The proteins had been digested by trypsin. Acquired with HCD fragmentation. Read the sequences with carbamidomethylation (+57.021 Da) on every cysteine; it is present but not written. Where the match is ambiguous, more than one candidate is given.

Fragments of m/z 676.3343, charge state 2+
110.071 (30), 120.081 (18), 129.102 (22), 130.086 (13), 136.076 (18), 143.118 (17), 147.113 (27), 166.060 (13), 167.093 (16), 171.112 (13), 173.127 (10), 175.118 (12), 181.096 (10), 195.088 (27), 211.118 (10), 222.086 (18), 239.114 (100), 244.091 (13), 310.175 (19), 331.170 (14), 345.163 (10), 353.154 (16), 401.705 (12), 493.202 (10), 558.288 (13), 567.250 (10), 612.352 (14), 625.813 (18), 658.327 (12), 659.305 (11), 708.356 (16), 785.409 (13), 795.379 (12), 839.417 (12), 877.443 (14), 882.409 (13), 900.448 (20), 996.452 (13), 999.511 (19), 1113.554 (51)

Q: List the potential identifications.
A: THNVDVQTFYK
Assignment confidence: 0.99

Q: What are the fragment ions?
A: b2 = 239.11 | y9 = 1113.55 | Imm-H = 110.07 | y1 = 147.11 | y1-H2O = 129.10 | y7 = 900.45 | y8 = 999.51 | y2 = 310.18 | y10 2+ = 625.81 | Imm-Y = 136.08 | Imm-F = 120.08 | b3 = 353.15 | y6 = 785.41 | y1-NH3 = 130.09 | y4 = 558.29 | a2 = 211.12 | b5 = 567.25

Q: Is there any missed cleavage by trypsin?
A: No.